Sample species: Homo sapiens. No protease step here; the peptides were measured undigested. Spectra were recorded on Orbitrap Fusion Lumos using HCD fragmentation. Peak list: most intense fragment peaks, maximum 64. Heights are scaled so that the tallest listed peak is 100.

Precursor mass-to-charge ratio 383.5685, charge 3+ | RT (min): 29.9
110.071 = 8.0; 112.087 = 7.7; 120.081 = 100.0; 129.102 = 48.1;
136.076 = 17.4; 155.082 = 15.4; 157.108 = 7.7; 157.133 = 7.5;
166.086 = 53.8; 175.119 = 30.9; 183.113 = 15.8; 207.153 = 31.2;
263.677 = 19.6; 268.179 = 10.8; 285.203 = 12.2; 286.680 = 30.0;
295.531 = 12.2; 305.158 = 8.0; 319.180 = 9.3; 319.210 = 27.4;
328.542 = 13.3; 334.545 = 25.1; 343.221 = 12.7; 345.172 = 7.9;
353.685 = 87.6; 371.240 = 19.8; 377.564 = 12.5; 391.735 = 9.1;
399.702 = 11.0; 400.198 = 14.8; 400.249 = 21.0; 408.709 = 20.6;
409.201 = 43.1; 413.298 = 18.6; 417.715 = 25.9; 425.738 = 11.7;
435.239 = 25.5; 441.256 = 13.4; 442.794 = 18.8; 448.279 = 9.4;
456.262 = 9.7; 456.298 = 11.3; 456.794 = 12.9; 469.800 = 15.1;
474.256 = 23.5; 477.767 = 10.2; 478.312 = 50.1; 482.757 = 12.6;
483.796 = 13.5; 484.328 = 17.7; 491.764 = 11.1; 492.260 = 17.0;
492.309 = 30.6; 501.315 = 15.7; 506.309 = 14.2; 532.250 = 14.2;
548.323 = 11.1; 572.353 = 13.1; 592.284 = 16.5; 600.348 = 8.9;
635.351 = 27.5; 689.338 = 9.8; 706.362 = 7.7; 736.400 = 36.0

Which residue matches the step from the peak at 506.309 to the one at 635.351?
For a gap of 129.042, the match is glutamate (E), with residue mass 129.043.

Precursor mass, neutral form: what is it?
1147.684 Da, where the mass equals 3 times (m/z − 1.00728).

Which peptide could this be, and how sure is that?
RKKTERLAF (confidence 99%)

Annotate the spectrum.
166.086 y1, 506.309 y4, 635.351 y5, 736.400 y6, 285.203 b2, 413.298 b3, 207.153 b3++, 400.249 b6++, 456.794 b7++, 492.309 b8++, 268.179 b2-NH3, 391.735 b6-NH3++, 448.279 b7-NH3++, 483.796 b8-NH3++, 377.564 prec-H2O+++, 112.087 imm(R-NH3), 120.081 imm(F)

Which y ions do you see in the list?
y1, y4, y5 and y6.

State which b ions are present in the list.
b2, b3, b6, b7 and b8.

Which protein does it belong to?
Constitutive coactivator of PPAR-gamma-like protein 1 (FAM120A, Q9NZB2), residues 620 to 628.

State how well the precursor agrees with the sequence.
The theoretical value, m/z 383.5681, yields a relative error of +1.0 ppm.